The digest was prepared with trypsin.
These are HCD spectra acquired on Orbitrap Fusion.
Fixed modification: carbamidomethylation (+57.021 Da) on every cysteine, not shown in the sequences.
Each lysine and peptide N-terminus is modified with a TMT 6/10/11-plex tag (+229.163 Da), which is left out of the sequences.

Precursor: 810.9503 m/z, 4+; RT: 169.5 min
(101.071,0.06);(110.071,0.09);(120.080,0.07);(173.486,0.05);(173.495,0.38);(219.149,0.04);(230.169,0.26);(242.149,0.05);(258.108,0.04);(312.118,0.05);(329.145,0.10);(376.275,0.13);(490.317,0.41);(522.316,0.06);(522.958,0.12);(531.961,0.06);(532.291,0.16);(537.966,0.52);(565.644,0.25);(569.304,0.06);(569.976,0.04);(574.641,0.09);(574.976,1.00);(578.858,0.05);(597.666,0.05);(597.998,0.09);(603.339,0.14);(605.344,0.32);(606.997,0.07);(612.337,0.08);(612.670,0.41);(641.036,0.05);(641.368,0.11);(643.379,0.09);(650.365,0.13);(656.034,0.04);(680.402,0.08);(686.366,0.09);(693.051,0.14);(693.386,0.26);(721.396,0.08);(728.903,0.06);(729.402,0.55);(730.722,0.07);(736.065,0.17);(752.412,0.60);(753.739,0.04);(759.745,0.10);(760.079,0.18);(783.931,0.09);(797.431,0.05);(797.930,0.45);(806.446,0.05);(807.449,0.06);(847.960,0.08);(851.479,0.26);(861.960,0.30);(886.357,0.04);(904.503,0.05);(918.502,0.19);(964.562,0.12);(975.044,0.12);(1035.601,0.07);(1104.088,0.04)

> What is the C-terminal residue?
Lysine, symbol K.

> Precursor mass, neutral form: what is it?
3239.772 Da, where the mass equals 4 times (m/z − 1.00728).

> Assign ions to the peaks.
376.275 -> y1; 490.317 -> y2; 605.344 -> y3; 752.412 -> y4; 851.479 -> y5; 964.562 -> y6; 1035.601 -> y7; 686.366 -> b4; 522.316 -> b5(2+); 578.858 -> b6(2+); 643.379 -> b7(2+); 729.402 -> b9(2+); 797.930 -> b10(2+); 532.291 -> b10(3+); 861.960 -> b11(2+); 574.976 -> b11(3+); 918.502 -> b12(2+); 612.670 -> b12(3+); 975.044 -> b13(2+); 650.365 -> b13(3+); 693.051 -> b14(3+); 736.065 -> b15(3+); 759.745 -> b16(3+); 806.446 -> precursor-H2O(4+); 242.149 -> int. QL; 258.108 -> int. QE; 329.145 -> int. QEA; 101.071 -> Q immonium; 110.071 -> H immonium; 120.080 -> F immonium; 230.169 -> intact tag; 693.386 -> b14(3+) isotope; 760.079 -> b16(3+) isotope

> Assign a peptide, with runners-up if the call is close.
1. NNIDKLEGDHQLIQEALVFDNK (confidence 0.99)

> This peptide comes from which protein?
Actinin alpha 2 (ACTN2, A0A8D1QD64), residues 690 to 711.